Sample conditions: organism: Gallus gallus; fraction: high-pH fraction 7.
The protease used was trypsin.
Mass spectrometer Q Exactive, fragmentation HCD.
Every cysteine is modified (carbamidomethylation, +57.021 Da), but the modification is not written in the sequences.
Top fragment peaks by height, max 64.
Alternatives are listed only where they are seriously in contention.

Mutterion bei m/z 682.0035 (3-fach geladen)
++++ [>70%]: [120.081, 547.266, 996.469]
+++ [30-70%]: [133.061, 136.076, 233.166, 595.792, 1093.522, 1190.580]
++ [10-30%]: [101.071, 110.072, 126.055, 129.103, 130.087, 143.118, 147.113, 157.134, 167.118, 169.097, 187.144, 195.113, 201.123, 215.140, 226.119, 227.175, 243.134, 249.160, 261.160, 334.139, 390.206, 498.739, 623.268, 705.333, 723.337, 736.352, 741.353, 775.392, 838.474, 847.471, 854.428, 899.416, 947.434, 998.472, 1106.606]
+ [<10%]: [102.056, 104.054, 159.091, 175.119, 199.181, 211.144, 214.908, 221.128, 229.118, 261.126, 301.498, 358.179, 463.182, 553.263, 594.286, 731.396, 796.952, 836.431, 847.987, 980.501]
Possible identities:
1) FLESTYIPPPYISEMEK - 0.99
Modified residues: none
Formula: C96H142N18O29S
Calculated monoisotopic mass: 2042.9911 Da
Fragment assignments: 147.113 = y1; 623.268 = y5; 736.352 = y6; 899.416 = y7; 996.469 = y8; 498.739 = y8++; 1093.522 = y9; 547.266 = y9++; 1190.580 = y10; 595.792 = y10++; 261.160 = b2; 390.206 = b3; 741.353 = b6; 854.428 = b7; 129.103 = y1-H2O; 130.087 = y1-NH3; 775.392 = y13-H2O++; 723.337 = b6-H2O; 233.166 = a2; 167.118 = internal PP-CO; 195.113 = internal PP; 201.123 = internal IS; 211.144 = internal IP; 215.140 = internal LE-CO; 243.134 = internal LE; 102.056 = E immonium; 104.054 = M immonium; 120.081 = F immonium; 136.076 = Y immonium